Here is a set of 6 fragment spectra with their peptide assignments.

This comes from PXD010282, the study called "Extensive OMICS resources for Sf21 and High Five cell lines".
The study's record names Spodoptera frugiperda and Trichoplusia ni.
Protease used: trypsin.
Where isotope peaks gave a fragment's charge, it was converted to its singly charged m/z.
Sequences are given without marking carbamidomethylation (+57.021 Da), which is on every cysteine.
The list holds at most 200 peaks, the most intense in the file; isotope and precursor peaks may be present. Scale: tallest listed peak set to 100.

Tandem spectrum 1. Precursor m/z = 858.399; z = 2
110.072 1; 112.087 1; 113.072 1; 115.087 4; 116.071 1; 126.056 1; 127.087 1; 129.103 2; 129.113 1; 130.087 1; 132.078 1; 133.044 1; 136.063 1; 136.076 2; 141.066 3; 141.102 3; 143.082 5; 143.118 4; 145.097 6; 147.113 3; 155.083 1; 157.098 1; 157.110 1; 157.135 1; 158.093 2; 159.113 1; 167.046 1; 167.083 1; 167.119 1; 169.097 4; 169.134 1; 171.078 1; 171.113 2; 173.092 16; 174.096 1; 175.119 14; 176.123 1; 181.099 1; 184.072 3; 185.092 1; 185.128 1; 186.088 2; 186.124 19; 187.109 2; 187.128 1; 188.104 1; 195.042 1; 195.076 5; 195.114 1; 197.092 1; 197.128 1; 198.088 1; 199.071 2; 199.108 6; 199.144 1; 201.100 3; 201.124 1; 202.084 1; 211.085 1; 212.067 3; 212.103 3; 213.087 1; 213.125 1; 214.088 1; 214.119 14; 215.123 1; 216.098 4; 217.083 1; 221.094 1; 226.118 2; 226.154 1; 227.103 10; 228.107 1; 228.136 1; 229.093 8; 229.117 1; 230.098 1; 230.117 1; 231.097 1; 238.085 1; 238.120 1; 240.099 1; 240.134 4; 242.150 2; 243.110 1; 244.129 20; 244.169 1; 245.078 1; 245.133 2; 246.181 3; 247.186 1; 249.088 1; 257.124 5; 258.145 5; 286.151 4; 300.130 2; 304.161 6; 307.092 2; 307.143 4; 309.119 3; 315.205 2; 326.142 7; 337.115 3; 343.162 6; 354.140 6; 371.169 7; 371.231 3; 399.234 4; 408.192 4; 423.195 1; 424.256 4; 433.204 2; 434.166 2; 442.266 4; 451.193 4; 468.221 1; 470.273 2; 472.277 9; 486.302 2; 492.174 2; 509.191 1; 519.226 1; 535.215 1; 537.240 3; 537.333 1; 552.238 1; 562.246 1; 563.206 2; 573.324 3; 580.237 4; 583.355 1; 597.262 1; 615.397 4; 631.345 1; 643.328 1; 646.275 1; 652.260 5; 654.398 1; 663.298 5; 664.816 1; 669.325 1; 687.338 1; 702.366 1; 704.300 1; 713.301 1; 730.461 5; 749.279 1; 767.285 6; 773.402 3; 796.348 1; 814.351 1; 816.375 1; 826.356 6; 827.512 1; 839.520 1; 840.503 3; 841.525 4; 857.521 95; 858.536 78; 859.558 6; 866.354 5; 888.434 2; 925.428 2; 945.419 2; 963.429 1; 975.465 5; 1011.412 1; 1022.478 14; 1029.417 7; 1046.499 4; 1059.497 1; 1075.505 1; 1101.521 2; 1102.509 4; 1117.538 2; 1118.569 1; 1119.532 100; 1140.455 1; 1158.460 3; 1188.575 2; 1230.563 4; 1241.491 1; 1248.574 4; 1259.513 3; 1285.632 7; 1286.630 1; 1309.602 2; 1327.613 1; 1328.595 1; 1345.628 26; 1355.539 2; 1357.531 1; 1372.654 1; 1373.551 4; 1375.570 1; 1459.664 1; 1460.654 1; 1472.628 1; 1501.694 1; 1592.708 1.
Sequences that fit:
* AANNPEPPVYTEEER: 0.99
Mods: none
Residues whose order the peaks leave open: none
Fragment matches:
| m/z | ion |
|---|---|
| 1119.532 | y9 |
| 1345.628 | y11 |
| 1022.478 | y8 |
| 175.119 | y1 |
| 227.103 | PE internal |
| 229.093 | NN internal |
| 371.169 | b4 |
| 199.108 | PE-CO internal |
| 354.140 | b4-NH3 |
| 826.356 | y6 |
| 304.161 | y2 |
| 143.082 | b2 |
| 663.298 | y5 |
| 257.124 | b3 |
| 286.151 | y2-H2O |
| 1248.574 | y10 |
| 580.237 | b6-NH3 |
| 1230.563 | y10-H2O |
| 451.193 | b5-NH3 |
| 1102.509 | y9-NH3 |
| 115.087 | a2 |
| 212.103 | NP internal |
| 201.100 | NN-CO internal |
| 300.130 | ANN internal |
| 186.088 | AN internal |
| 433.204 | y3 |
| 925.428 | y7 |
| 158.093 | y1-NH3 |
| 1101.521 | y9-H2O |
| 136.076 | imm Y |
| 169.134 | PV-CO internal |
| 468.221 | b5 |
| 597.262 | b6 |
| 562.246 | y4 |
| 197.128 | PV internal |
| 112.087 | imm R-NH3 |
| 687.338 | PPVYTE internal |
| 228.107 | PE internal+i |
| 231.097 | TE internal |
| 213.087 | TE-H2O internal |
| 157.110 | y1-H2O |
| 1328.595 | y11-NH3 |
| 176.123 | y1+i |
| 1327.613 | y11-H2O |
| 195.114 | PP internal |
| 1459.664 | y12 |
| 167.119 | PP-CO internal |
| 240.099 | b3-NH3 |
| 230.098 | NN internal+i |
| 129.113 | imm R |

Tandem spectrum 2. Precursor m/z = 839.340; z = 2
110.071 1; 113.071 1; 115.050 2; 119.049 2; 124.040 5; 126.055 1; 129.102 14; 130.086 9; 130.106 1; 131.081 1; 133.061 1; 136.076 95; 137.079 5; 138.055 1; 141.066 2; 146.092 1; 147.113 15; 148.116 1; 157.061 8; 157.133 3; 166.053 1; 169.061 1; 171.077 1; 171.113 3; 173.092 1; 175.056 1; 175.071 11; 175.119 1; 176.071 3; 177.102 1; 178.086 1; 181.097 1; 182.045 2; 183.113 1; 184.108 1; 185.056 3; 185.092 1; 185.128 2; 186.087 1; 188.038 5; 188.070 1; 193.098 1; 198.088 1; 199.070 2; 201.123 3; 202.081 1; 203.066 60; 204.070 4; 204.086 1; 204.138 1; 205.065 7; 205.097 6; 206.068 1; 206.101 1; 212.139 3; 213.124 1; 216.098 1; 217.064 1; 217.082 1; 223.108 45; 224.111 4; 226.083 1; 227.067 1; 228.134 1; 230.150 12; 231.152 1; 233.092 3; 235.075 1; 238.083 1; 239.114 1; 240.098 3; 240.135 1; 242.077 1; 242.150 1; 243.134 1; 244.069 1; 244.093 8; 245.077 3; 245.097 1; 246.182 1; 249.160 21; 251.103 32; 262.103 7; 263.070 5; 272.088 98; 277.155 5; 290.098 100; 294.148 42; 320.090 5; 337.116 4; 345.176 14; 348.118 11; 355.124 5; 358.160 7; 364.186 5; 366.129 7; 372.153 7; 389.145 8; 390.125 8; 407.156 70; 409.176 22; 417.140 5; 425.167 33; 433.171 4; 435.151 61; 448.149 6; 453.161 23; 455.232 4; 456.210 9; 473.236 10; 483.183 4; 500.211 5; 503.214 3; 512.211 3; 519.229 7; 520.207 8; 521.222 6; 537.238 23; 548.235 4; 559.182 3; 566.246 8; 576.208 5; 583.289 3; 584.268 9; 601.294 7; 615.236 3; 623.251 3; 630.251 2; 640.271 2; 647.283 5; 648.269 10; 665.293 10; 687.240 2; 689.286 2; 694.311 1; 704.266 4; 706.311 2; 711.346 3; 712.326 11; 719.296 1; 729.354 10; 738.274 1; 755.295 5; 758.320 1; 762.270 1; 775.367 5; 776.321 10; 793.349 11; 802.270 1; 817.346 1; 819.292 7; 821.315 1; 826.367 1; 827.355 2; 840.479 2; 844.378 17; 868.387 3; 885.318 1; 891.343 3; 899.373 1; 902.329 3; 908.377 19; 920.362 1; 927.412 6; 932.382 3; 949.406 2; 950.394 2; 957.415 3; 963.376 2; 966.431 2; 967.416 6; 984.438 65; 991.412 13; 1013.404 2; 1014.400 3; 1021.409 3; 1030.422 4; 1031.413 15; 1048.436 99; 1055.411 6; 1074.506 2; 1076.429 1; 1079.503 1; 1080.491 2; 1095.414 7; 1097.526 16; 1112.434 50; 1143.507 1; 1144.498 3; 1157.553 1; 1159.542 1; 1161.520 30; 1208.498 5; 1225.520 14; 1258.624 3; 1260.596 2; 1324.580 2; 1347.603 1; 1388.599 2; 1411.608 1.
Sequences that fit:
* SDSYIGM(ox)DQQQDM(ox)K: 0.99
Mods: oxidation on M7 and oxidation on M13
Protein's organism: Spodoptera frugiperda
Residues whose order the peaks leave open: S1-D2
Fragment matches:
| m/z | ion |
|---|---|
| 290.098 | b3 |
| 1048.436 | y9-CH4SO |
| 272.088 | b3-H2O |
| 136.076 | imm Y |
| 435.151 | b4-H2O |
| 203.066 | b2 |
| 1112.434 | y9 |
| 223.108 | SY-CO internal |
| 294.148 | y2 |
| 425.167 | a4 |
| 251.103 | SY internal |
| 1161.520 | y10-CH4SO |
| 453.161 | b4 |
| 537.238 | y4 |
| 409.176 | y3 |
| 249.160 | YI-CO internal |
| 908.377 | y7 |
| 844.378 | y7-CH4SO |
| 147.113 | y1 |
| 1225.520 | y10 |
| 345.176 | y3-CH4SO |
| 129.102 | y1-H2O |
| 991.412 | y8-CH4SO |
| 230.150 | y2-CH4SO |
| 348.118 | DSY-H2O internal |
| 793.349 | y6 |
| 175.071 | a2 |
| 648.269 | y5-NH3 |
| 665.293 | y5 |
| 729.354 | y6-CH4SO |
| 473.236 | y4-CH4SO |
| 776.321 | y6-NH3 |
| 130.086 | y1-NH3 |
| 244.093 | DQ internal |
| 520.207 | y4-NH3 |
| 566.246 | b5 |
| 205.065 | GM(ox) internal |
| 372.153 | DQQ internal |
| 262.103 | a3 |
| 1095.414 | y9-NH3 |
| 601.294 | y5-CH4SO |
| 366.129 | DSY internal |
| 448.149 | GM(ox)DQ internal |
| 1055.411 | y8 |
| 364.186 | SYI internal |
| 137.079 | imm Y+i |
| 263.070 | M(ox)D internal |
| 1208.498 | y10-NH3 |
| 320.090 | GM(ox)D internal |
| 500.211 | DQQQ internal |
| 647.283 | y5-H2O |
| 277.155 | YI internal |
| 224.111 | SY-CO internal+i |
| 548.235 | b5-H2O |
| 204.070 | b2+i |
| 233.092 | SY-H2O internal |
| 171.113 | IG internal |
| 891.343 | y7-NH3 |
| 185.056 | b2-H2O |
| 1324.580 | y11-CH4SO |
| 231.152 | y2-CH4SO+i |
| 1411.608 | y12-CH4SO |
| 216.098 | DQ-CO internal |
| 245.097 | DQ internal+i |
| 206.068 | GM(ox) internal+i |
| 130.106 | y1-H2O+i |
| 235.075 | M(ox)D-CO internal |
| 148.116 | y1+i |

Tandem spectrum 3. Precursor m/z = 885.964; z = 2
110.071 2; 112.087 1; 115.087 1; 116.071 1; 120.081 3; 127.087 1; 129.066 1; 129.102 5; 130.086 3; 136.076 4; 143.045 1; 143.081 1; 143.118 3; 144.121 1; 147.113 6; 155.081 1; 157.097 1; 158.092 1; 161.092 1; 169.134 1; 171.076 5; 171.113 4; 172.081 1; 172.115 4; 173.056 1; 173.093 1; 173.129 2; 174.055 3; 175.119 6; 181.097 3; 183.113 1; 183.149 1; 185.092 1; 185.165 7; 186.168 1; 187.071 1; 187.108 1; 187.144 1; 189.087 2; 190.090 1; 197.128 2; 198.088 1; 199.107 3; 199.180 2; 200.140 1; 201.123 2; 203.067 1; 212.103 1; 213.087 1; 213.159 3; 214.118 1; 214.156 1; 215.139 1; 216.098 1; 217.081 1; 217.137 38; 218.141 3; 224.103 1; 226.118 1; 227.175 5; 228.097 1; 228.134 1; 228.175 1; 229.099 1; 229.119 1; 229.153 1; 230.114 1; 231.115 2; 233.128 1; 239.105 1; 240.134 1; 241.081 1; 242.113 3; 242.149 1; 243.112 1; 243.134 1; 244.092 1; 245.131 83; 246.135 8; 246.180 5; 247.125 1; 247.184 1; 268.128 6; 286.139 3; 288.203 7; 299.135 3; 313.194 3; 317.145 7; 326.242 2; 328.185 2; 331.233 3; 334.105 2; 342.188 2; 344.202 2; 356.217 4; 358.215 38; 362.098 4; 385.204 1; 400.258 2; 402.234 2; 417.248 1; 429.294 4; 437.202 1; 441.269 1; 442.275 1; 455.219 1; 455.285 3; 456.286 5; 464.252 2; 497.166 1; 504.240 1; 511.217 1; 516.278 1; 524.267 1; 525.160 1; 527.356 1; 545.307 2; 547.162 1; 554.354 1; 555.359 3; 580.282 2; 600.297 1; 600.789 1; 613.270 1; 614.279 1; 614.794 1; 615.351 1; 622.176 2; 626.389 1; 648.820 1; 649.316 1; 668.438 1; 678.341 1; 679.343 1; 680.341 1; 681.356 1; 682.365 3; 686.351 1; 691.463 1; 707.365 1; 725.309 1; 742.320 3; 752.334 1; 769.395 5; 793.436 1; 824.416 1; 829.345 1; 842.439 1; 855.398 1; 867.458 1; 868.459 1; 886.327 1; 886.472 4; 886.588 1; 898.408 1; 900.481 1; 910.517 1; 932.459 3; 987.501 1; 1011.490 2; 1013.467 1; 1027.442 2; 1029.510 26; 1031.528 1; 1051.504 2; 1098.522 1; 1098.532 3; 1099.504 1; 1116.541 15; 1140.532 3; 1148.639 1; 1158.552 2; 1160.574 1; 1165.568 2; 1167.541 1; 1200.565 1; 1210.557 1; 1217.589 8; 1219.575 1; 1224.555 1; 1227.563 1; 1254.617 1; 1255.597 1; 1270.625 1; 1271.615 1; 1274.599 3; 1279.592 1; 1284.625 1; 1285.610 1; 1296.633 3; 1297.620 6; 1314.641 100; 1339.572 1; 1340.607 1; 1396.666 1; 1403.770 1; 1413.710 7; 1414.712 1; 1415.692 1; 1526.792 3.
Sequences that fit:
* MIIVPTSPYSHQELR: 0.99
Mods: none
Residues whose order the peaks leave open: M1-I2
Fragment matches:
| m/z | ion |
|---|---|
| 1314.641 | y11 |
| 245.131 | b2 |
| 217.137 | a2 |
| 358.215 | b3 |
| 1029.510 | y8 |
| 1116.541 | y9 |
| 246.135 | b2+i |
| 1217.589 | y10 |
| 185.165 | IV-CO internal |
| 1413.710 | y12 |
| 288.203 | y2 |
| 268.128 | PTS-H2O internal |
| 175.119 | y1 |
| 1297.620 | y11-NH3 |
| 171.076 | TS-H2O internal |
| 227.175 | II internal |
| 769.395 | y6 |
| 136.076 | imm Y |
| 171.113 | PT-CO internal |
| 286.139 | PTS internal |
| 682.365 | y5 |
| 1098.532 | y9-H2O |
| 1526.792 | y13 |
| 181.097 | PT-H2O internal |
| 213.159 | IV internal |
| 199.107 | PT internal |
| 218.141 | a2+i |
| 932.459 | y7 |
| 1296.633 | y11-H2O |
| 189.087 | TS internal |
| 545.307 | y4 |
| 326.242 | IIV internal |
| 1011.490 | y8-H2O |
| 199.180 | II-CO internal |
| 197.128 | VP internal |
| 110.071 | imm H |
| 707.365 | y12²⁺ |
| 169.134 | VP-CO internal |
| 161.092 | TS-CO internal |
| 1414.712 | y12+i |
| 649.316 | y11-NH3²⁺ |
| 185.092 | SP internal |
| 215.139 | EL-CO internal |
| 417.248 | y3 |
| 648.820 | y11-H2O²⁺ |
| 172.081 | TS-H2O internal+i |
| 600.297 | y10-H2O²⁺ |
| 157.097 | SP-CO internal |
| 243.134 | EL internal |
| 186.168 | IV-CO internal+i |
| 158.092 | y1-NH3 |
| 613.270 | PYSHQ internal |
| 600.789 | y10-NH3²⁺ |
| 1200.565 | y10-NH3 |
| 112.087 | imm R-NH3 |
| 190.090 | TS internal+i |

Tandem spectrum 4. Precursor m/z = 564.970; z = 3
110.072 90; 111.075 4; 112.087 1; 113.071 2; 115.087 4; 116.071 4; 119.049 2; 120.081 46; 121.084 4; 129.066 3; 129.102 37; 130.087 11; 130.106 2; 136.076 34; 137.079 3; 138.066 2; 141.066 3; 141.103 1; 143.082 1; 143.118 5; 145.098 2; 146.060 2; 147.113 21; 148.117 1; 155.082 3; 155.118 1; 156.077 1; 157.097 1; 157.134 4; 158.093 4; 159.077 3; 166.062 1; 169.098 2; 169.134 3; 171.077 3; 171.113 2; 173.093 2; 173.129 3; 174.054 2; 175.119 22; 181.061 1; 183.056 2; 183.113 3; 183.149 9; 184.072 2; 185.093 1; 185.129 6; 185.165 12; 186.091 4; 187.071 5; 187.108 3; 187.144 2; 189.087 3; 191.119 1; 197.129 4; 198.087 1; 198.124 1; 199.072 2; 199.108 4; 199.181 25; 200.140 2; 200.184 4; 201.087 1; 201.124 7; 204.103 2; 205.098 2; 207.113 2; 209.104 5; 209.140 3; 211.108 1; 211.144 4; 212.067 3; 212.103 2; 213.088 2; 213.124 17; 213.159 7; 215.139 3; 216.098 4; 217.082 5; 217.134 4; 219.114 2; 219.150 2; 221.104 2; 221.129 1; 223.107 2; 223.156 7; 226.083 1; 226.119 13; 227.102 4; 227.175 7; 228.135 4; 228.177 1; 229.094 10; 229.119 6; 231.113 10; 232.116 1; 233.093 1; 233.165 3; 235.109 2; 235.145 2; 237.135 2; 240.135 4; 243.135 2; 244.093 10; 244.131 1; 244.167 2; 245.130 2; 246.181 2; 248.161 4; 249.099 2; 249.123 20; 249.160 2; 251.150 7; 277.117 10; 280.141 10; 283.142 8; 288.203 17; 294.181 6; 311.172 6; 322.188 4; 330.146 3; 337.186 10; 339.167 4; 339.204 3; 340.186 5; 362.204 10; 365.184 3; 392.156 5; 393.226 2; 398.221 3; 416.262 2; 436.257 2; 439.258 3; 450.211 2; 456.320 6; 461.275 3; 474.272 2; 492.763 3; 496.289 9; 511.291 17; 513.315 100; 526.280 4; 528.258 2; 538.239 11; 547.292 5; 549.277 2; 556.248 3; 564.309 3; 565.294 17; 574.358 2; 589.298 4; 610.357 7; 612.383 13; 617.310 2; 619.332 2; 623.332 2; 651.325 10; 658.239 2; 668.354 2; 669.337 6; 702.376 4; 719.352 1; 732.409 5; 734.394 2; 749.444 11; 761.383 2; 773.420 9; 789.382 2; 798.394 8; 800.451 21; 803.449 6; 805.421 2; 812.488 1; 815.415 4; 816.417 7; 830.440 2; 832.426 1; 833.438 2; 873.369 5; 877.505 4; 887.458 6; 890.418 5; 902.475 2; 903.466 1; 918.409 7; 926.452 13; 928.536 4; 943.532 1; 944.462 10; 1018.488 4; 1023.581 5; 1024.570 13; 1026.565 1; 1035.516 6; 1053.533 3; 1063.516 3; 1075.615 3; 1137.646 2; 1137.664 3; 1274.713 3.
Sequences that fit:
* EFAAHIFQHVPQLR: 0.99
Mods: none
Residues whose order the peaks leave open: E1-F2
Fragment matches:
| m/z | ion |
|---|---|
| 513.315 | y4 |
| 110.072 | imm H |
| 120.081 | imm F |
| 175.119 | y1 |
| 249.123 | a2 |
| 288.203 | y2 |
| 612.383 | y5 |
| 1024.570 | y8 |
| 926.452 | b8-H2O |
| 226.119 | PQ internal |
| 538.239 | b5-H2O |
| 749.444 | y6 |
| 277.117 | b2 |
| 944.462 | b8 |
| 280.141 | AAH internal |
| 651.325 | b6-H2O |
| 496.289 | y4-NH3 |
| 798.394 | b7-H2O |
| 251.150 | HI internal |
| 223.156 | HI-CO internal |
| 669.337 | b6 |
| 209.104 | AH internal |
| 732.409 | y6-NH3 |
| 877.505 | y7 |
| 158.093 | y1-NH3 |
| 197.129 | VP internal |
| 111.075 | imm H+i |
| 115.087 | AA-CO internal |
| 526.280 | HIFQ internal |
| 322.188 | AHI internal |
| 121.084 | imm F+i |
| 556.248 | b5 |
| 209.140 | HV-CO internal |
| 339.204 | PQL internal |
| 330.146 | b3-H2O |
| 1137.664 | y9 |
| 439.258 | y7²⁺ |
| 398.221 | HIF internal |
| 169.134 | VP-CO internal |
| 1063.516 | b9-H2O |
| 1274.713 | y10 |
| 237.135 | HV internal |
| 528.258 | a5 |
| 393.226 | AAHI internal |
| 416.262 | y3 |
| 219.114 | FA internal |
| 198.124 | PQ-CO internal |
| 191.119 | FA-CO internal |
| 143.082 | AA internal |
| 112.087 | imm R-NH3 |

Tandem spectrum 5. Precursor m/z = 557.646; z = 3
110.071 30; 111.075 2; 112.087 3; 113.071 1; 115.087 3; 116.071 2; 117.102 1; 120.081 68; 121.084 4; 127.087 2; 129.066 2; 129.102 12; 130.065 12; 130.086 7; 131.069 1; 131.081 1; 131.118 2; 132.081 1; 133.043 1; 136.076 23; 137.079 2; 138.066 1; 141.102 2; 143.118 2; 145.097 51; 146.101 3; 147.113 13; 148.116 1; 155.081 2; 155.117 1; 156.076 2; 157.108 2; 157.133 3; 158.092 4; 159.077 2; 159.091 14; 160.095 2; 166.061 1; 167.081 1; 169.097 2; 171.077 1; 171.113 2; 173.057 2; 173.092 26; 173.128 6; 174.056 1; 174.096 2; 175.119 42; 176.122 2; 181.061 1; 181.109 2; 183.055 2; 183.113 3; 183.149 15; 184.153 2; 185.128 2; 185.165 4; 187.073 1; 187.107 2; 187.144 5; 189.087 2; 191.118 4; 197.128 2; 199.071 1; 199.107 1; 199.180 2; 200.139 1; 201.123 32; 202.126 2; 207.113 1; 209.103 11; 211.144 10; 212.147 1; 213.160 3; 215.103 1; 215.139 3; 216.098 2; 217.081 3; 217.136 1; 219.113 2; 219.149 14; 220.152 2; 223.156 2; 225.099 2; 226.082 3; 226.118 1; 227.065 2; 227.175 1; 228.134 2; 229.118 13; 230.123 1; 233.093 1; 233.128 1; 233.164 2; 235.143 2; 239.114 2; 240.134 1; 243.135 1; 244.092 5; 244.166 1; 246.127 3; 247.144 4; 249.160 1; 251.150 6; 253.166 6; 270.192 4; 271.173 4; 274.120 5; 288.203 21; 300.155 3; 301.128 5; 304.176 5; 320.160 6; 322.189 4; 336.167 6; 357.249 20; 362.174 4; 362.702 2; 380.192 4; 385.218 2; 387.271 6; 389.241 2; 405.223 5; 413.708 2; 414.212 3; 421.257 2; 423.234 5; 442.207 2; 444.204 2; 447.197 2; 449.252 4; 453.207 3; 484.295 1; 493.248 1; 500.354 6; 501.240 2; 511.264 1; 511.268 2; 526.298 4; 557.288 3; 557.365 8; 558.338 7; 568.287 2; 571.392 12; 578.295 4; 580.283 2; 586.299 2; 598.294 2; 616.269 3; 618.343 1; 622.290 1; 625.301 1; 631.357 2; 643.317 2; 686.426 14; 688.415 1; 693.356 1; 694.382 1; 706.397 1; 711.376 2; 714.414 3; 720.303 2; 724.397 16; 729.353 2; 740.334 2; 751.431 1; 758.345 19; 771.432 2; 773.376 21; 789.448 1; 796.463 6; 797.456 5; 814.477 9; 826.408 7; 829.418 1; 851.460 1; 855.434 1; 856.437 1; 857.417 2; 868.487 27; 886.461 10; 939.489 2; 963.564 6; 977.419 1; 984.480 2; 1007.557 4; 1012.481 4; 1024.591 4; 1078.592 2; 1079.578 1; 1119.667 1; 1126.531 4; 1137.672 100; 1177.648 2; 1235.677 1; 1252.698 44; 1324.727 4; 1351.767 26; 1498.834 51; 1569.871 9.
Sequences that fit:
* TAFVDLRPGPLITDR: 0.99
Mods: none
Residues whose order the peaks leave open: P10-D14
Fragment matches:
| m/z | ion |
|---|---|
| 1137.672 | y10 |
| 120.081 | imm F |
| 145.097 | a2 |
| 1498.834 | y13 |
| 1252.698 | y11 |
| 175.119 | y1 |
| 201.123 | DL-CO internal |
| 868.487 | y8 |
| 1351.767 | y12 |
| 173.092 | b2 |
| 183.149 | PL-CO internal |
| 219.149 | FV-CO internal |
| 229.118 | DL internal |
| 211.144 | PL internal |
| 1569.871 | y14 |
| 320.160 | b3 |
| 187.144 | IT-CO internal |
| 121.084 | imm F+i |
| 191.118 | AF-CO internal |
| 158.092 | y1-NH3 |
| 270.192 | LR internal |
| 1007.557 | y9-NH3 |
| 247.144 | FV internal |
| 1024.591 | y9 |
| 217.081 | TD internal |
| 714.414 | y6 |
| 215.139 | IT internal |
| 112.087 | imm R-NH3 |
| 146.101 | a2+i |
| 385.218 | DLR internal |
| 199.180 | LI-CO internal |
| 202.126 | DL-CO internal+i |
| 187.107 | VD-CO internal |
| 176.122 | y1+i |
| 771.432 | y7 |
| 184.153 | PL-CO internal+i |
| 189.087 | TD-CO internal |
| 155.081 | b2-H2O |
| 219.113 | AF internal |
| 220.152 | FV-CO internal+i |
| 197.128 | IT-H2O internal |
| 174.096 | b2+i |
| 157.108 | y1-H2O |
| 230.123 | DL internal+i |
| 851.460 | y8-NH3 |
| 212.147 | PL internal+i |
| 215.103 | VD internal |
| 1235.677 | y11-NH3 |
| 227.175 | LI internal |
| 199.071 | TD-H2O internal |
| 618.343 | y11-NH3²⁺ |
| 1119.667 | y10-H2O |

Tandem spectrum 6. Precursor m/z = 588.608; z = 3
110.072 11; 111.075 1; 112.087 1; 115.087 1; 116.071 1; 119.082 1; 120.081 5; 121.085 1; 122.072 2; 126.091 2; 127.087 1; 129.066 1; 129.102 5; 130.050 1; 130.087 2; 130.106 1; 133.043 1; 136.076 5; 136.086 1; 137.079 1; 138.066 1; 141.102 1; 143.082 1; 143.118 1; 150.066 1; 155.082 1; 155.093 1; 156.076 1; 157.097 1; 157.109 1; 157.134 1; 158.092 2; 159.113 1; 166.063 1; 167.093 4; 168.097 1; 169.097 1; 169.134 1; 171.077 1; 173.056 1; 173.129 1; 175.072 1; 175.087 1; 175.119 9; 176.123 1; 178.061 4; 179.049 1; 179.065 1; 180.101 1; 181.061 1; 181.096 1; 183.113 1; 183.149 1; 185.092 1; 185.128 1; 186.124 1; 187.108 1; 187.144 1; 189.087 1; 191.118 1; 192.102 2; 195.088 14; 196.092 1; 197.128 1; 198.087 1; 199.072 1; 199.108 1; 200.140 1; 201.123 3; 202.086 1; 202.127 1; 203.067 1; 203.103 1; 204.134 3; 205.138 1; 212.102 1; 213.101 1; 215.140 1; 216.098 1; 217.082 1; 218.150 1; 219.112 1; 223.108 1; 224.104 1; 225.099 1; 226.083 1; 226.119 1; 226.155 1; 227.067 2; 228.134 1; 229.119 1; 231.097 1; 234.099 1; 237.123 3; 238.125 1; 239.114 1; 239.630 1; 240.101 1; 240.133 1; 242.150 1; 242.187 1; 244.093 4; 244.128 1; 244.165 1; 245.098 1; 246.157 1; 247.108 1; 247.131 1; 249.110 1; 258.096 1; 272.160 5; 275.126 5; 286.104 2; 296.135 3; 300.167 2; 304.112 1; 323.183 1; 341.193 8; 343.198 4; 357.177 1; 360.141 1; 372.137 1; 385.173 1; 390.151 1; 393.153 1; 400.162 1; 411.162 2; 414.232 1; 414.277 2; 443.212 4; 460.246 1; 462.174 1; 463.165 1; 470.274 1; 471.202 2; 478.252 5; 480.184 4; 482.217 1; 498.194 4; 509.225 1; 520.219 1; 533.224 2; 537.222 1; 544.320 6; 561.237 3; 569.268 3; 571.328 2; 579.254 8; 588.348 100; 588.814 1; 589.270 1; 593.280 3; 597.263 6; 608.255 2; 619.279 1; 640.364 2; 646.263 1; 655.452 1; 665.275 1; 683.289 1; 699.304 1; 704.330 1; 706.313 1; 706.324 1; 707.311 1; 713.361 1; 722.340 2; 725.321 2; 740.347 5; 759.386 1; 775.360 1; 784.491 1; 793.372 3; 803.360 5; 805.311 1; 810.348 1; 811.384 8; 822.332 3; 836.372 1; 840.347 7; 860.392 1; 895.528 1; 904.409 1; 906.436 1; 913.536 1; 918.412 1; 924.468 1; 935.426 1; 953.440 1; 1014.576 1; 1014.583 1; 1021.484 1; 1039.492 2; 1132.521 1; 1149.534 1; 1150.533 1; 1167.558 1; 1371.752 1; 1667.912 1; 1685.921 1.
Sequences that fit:
* GHTDSVQDIAFDHHGK: 0.99
Mods: none
Residues whose order the peaks leave open: G1-H2, G15-K16
Fragment matches:
| m/z | ion |
|---|---|
| 195.088 | b2 |
| 110.072 | imm H |
| 811.384 | y7 |
| 579.254 | b6-H2O |
| 341.193 | y3 |
| 840.347 | b8 |
| 597.263 | b6 |
| 478.252 | y4 |
| 275.126 | HH internal |
| 740.347 | y6 |
| 129.102 | y1-H2O |
| 120.081 | imm F |
| 498.194 | b5 |
| 244.093 | QD internal |
| 167.093 | a2 |
| 480.184 | b5-H2O |
| 569.268 | a6 |
| 201.123 | DI-CO internal |
| 593.280 | y5 |
| 822.332 | b8-H2O |
| 793.372 | y7-H2O |
| 204.134 | y2 |
| 296.135 | b3 |
| 722.340 | y6-H2O |
| 411.162 | b4 |
| 130.087 | y1-NH3 |
| 725.321 | b7 |
| 1039.492 | y9 |
| 286.104 | TDS-H2O internal |
| 471.202 | AFDH internal |
| 228.134 | VQ internal |
| 400.162 | FDH internal |
| 924.468 | y8 |
| 323.183 | y3-H2O |
| 217.082 | TD internal |
| 1149.534 | y10-H2O |
| 196.092 | b2+i |
| 537.222 | FDHH internal |
| 304.112 | TDS internal |
| 191.118 | AF-CO internal |
| 187.108 | y2-NH3 |
| 707.311 | b7-H2O |
| 357.177 | QDI internal |
| 1021.484 | y9-H2O |
| 229.119 | DI internal |
| 393.153 | b4-H2O |
| 186.124 | y2-H2O |
| 239.630 | y4²⁺ |
| 1150.533 | y10-H2O+i |
| 157.134 | IA-CO internal |
| 390.151 | DHH internal |
| 247.131 | HH-CO internal |
| 199.072 | TD-H2O internal |
| 216.098 | QD-CO internal |
| 121.085 | imm F+i |
| 239.114 | HT internal |
| 185.128 | IA internal |
| 111.075 | imm H+i |
| 935.426 | b9-H2O |
| 219.112 | AF internal |
| 245.098 | QD internal+i |
| 953.440 | b9 |
| 189.087 | TD-CO internal |
| 203.067 | DS internal |
| 240.133 | y4²⁺+i |
| 168.097 | a2+i |
| 200.140 | VQ-CO internal |
| 1167.558 | y10 |
| 130.106 | y1-H2O+i |
| 202.127 | DI-CO internal+i |
| 205.138 | y2+i |
| 175.072 | DS-CO internal |